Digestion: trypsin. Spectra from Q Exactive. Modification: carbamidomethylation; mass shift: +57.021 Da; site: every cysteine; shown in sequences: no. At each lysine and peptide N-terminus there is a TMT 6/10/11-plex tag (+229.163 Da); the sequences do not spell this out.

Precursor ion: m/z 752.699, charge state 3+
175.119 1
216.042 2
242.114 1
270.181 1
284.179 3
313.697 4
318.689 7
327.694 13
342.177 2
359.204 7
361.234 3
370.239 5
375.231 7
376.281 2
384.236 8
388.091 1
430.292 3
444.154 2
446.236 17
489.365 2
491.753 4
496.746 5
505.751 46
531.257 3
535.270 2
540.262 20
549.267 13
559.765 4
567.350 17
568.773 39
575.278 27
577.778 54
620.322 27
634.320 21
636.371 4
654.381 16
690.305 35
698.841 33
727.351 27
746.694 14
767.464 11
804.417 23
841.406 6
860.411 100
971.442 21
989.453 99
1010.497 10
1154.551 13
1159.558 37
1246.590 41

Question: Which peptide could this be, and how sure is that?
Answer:
- ISHSLY[Phospho]SGIEGLDESPSR, probability 0.99

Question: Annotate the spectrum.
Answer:
* 860.411 = y8
* 989.453 = y9
* 577.778 = b8++
* 505.751 = b6++
* 1246.590 = y12
* 568.773 = b8-H2O++
* 1159.558 = y11
* 690.305 = y6
* 698.841 = b10++
* 575.278 = y5
* 727.351 = b11++
* 971.442 = y9-H2O
* 634.320 = b9++
* 540.262 = b7-H2O++
* 567.350 = b3
* 446.236 = y4
* 654.381 = b4
* 746.694 = p-H2O+++
* 549.267 = b7++
* 327.694 = b4++
* 1154.551 = b8
* 767.464 = b5
* 1010.497 = b6
* 384.236 = b5++
* 359.204 = y3
* 318.689 = b4-H2O++
* 375.231 = b5-H2O++
* 841.406 = b13++
* 496.746 = b6-H2O++
* 636.371 = b4-H2O
* 430.292 = b2
* 284.179 = b3++
* 342.177 = y3-NH3
* 216.042 = imm. Y(ph)
* 444.154 = internal SLY[Phospho]
* 175.119 = y1
* 388.091 = internal Y[Phospho]SG

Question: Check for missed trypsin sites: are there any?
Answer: No missed sites.